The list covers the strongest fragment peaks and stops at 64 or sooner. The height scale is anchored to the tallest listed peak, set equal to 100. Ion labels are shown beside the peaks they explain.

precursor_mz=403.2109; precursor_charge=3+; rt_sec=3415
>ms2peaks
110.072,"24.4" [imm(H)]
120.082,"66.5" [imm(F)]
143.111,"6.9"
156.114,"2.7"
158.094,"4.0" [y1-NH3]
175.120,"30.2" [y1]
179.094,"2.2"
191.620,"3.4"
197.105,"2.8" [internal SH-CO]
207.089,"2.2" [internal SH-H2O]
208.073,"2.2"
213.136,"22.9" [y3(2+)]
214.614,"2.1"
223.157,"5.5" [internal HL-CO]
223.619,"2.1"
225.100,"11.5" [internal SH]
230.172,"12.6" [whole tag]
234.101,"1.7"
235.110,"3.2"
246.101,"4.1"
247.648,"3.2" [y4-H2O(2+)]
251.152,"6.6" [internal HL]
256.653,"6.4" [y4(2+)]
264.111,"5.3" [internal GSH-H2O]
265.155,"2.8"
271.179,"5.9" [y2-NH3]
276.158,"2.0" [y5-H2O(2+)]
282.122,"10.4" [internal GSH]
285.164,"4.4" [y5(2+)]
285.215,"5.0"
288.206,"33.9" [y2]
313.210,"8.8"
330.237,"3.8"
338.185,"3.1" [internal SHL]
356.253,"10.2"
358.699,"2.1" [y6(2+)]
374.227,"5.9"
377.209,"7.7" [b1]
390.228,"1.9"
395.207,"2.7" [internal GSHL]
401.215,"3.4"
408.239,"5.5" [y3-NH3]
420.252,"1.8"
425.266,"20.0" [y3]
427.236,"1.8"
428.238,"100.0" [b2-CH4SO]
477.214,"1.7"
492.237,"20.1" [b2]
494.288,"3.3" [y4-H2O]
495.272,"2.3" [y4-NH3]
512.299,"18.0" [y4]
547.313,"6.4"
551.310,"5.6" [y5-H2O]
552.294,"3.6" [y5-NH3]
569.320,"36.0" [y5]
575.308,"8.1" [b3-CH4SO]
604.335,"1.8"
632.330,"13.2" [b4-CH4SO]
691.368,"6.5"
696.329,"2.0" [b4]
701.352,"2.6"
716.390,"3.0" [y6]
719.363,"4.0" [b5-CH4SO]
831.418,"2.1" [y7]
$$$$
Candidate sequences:
#1 (tmt)-M(ox)DFGSHLR: firm
Modified residues: a TMT 6/10/11-plex tag on the N-terminus and oxidation on M1
Molecular formula: C49[13C]4H83N14[15N]O15S
Calculated monoisotopic mass: 1206.6018 Da
Precursor mass error: +7.5 ppm
Bond coverage: 7 of 7
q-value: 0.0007
Protein: Transcriptional regulator, XRE family (Dhaf_1696, B8FPS8)
Location: 1-8
Measured neutral mass: 1206.611 Da

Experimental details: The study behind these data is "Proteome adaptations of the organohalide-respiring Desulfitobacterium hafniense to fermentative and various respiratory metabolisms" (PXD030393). Sample origin: Desulfitobacterium hafniense DCB-2. The sample: strain: DCB-2; material: cells; extract: OFF-Gel peptide fraction; fraction: 10. The proteins had been digested by trypsin. How were the spectra acquired? On Orbitrap Fusion Lumos, using HCD.